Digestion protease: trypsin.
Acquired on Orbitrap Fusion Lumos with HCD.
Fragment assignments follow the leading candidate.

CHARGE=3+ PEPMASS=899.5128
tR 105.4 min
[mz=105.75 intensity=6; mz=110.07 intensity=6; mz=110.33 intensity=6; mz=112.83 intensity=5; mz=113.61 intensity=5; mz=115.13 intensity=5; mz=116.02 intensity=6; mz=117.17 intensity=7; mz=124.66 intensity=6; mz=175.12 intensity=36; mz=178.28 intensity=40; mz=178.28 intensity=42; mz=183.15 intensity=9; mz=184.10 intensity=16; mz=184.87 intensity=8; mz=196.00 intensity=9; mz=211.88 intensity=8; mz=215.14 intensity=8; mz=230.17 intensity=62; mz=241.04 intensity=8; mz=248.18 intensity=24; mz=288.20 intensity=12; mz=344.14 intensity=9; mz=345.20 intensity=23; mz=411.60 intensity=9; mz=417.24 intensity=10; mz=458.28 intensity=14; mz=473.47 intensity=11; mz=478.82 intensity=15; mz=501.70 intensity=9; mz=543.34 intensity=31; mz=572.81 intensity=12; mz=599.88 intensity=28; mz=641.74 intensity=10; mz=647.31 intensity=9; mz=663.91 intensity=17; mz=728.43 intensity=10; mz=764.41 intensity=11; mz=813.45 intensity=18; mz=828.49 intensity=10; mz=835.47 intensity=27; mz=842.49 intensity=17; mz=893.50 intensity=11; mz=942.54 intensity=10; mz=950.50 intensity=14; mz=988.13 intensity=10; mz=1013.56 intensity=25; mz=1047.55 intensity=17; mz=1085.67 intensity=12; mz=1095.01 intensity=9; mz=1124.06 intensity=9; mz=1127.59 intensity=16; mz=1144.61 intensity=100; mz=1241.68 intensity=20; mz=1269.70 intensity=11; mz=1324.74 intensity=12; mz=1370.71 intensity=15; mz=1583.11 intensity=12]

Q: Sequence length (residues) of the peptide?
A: The peptide has 18 residues.

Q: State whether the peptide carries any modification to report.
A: Yes, this peptide has a TMT 6/10/11-plex tag on the N-terminus, a TMT 6/10/11-plex tag on K2 and succinylation on K9.

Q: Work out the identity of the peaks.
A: 175.12 [y1 +R], 288.20 [y2 +L], 417.24 [y3 +E], 813.45 [y7], 1013.56 [y9 +LS], 1241.68 [y10 +K(succ)], 1370.71 [y11 +E], 478.82 [b4²⁺], 1085.67 [b5 +E], 543.34 [b5²⁺], 599.88 [b6²⁺ +L], 663.91 [b7²⁺ +Q], 728.43 [b8²⁺ +E], 842.49 [b9²⁺ +K(succ)], 942.54 [b11²⁺ +LS], 893.50 [prec-H2O³⁺], 230.17 [tag ion]

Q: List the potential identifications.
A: (tmt)-QK(tmt)LQELQEK(succ)LSPLGEELR
Estimated probability: 90%

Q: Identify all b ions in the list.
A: b4, b5, b6, b7, b8, b9 and b11.

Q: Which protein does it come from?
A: Apolipoprotein A-I (APOA1, A0A8C0Q1U9, Canis lupus), residues 155 to 172.